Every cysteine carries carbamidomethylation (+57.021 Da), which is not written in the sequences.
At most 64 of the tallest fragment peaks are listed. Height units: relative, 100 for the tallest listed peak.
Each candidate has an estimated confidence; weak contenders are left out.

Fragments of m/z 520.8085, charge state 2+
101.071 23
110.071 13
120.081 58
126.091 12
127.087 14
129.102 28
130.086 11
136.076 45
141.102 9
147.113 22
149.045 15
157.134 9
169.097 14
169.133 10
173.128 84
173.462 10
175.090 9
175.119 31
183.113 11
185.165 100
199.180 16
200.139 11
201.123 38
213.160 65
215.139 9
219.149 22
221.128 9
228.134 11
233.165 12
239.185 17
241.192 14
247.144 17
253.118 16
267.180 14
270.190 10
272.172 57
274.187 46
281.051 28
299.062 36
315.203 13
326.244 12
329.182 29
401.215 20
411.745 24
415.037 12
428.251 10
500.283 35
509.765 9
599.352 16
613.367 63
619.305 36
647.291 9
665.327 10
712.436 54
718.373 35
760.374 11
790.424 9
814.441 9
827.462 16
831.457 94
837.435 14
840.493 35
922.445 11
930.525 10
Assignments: 173.128 = a2 | 613.367 = y5 | 272.172 = y2 | 712.436 = y6 | 201.123 = b2 | 500.283 = y4 | 840.493 = y7 | 175.119 = y1 | 329.182 = b3 | 411.745 = y7-H2O(2+) | 101.071 = immonium Q | 401.215 = y3 | 183.113 = b2-H2O | 428.251 = b4
Hits:
1. SLQVLVEPR	0.99
Mods: none
Molecular formula: C46H81N13O14
Calculated mass: 1039.6026 Da
Matched intensity: 33%
Precursor neutral mass: 1039.602 Da

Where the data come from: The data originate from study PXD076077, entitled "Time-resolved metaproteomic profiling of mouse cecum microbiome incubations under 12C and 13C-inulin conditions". Cecal microbial cells incubated anaerobically at 37 °C in 10-fold diluted Gifu medium with 4 g/l inulin or U-13C-inulin; proteins trypsin-digested; label-free DDA LC-MS/MS on Orbitrap Fusion. Proteolytic enzyme: trypsin. Fragmentation by HCD; spectra measured on Orbitrap Fusion.